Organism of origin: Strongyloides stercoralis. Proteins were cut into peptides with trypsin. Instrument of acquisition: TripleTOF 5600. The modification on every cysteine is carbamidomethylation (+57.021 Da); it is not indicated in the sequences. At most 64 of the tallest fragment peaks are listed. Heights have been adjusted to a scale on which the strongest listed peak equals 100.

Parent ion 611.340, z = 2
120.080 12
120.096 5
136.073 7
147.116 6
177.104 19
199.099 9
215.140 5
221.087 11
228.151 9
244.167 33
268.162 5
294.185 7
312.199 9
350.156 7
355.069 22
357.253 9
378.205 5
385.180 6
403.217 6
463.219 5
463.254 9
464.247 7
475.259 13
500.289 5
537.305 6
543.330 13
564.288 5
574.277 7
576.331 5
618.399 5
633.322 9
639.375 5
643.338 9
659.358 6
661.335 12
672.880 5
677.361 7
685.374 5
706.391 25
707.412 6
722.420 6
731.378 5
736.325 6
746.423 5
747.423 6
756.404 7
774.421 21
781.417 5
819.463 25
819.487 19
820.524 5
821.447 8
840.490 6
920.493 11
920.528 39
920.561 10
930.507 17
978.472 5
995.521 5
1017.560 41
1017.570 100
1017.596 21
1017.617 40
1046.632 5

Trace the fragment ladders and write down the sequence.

Precursor record: m/z 611.340 | charge 2+ | neutral mass 1220.665 Da.

y series, reading in from the C-terminus, initial value water plus a proton (19.018):
y2 244.167: +225.149 = a gap consistent with K + P
y3 357.253: +113.086 = L/I
y4 543.330: +186.077 = W
y5 706.391: +163.061 = Y
y6 819.487: +113.096 = L/I
y7 920.528: +101.041 = T
y8 1017.570: +97.042 = P
MH+ minus the last y ion: 204.10 = a gap consistent with F + G

What the steps support is [204.10 Da]PTLYWL[225.149 Da]; they leave the rest open. Any L could be I.

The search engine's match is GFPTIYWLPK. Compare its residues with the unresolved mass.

204.10 = GF (calculated 204.090)
225.149 = PK (calculated 225.148)
Total: 1220.659 Da calculated, 1220.665 Da from the precursor.

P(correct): 99%
Assigned peaks: 120.080 (imm F); 136.073 (imm Y); 177.104 (a2); 244.167 (y2); 357.253 (y3); 378.205 (TIY internal); 385.180 (b4-H2O); 475.259 (PTIY internal); 500.289 (y8-H2O²⁺); 543.330 (y4); 564.288 (TIYW internal); 661.335 (b6-H2O); 706.391 (y5); 774.421 (PTIYWL internal); 819.487 (y6); 920.528 (y7); 1017.570 (y8)